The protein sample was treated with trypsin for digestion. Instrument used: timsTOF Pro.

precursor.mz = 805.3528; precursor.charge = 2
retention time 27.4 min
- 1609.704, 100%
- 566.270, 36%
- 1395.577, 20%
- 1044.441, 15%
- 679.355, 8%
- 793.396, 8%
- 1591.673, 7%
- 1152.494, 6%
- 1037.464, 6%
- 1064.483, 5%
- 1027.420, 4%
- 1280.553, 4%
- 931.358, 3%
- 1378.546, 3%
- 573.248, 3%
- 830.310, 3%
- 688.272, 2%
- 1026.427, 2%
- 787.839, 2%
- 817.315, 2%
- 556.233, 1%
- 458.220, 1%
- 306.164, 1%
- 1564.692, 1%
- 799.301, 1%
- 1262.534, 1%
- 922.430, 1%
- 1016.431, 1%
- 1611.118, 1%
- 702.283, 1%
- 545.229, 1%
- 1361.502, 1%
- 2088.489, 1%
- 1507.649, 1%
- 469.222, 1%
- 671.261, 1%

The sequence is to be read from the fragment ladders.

Precursor m/z 805.3528, charge 2+, neutral mass 1608.691 Da.

From the C-terminus, the y series, with water plus one proton (19.018) as its origin:
y? 469.222: +450.204 = a gap, left open
y? 566.270: +97.048 = P
y? 679.355: +113.085 = L/I
y? 793.396: +114.041 = N
y? 922.430: +129.034 = E
y? 1037.464: +115.034 = D
y? 1152.494: +115.030 = D
y? 1280.553: +128.059 = Q
y? 1395.577: +115.024 = D
The gap from the last y ion to the whole peptide (MH+) is 214.12, which corresponds to a gap that may be L/I + T (this step gives no order)

b ladder as read from the N-terminus, with a proton (1.007) as the base:
b? 458.220: +457.213 = a gap, left open
b? 573.248: +115.028 = D
b? 688.272: +115.024 = D
b? 817.315: +129.043 = E
b? 931.358: +114.043 = N
b? 1044.441: +113.083 = L/I

That gives [214.12 Da]DQDDENLP[450.204 Da]; these steps do not settle the rest. Each L may be isoleucine.

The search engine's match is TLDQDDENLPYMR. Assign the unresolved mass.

TL weighs 214.132, for the gap of 214.12.
YMR weighs 450.205, for the gap of 450.204.
Total: 1608.709 Da calculated, 1608.691 Da from the precursor.

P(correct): 0.99
Matched peaks: prec at 1609.704, y4 at 566.270, y11 at 1395.577, b9 at 1044.441, y5 at 679.355, y6 at 793.396, y9 at 1152.494, y8 at 1037.464, b9-NH3 at 1027.420, y10 at 1280.553, b8 at 931.358, y11-NH3 at 1378.546, b5 at 573.248, b6 at 688.272, b9-H2O at 1026.427, b7 at 817.315, b4 at 458.220, b7-H2O at 799.301, y10-H2O at 1262.534, y7 at 922.430, y3 at 469.222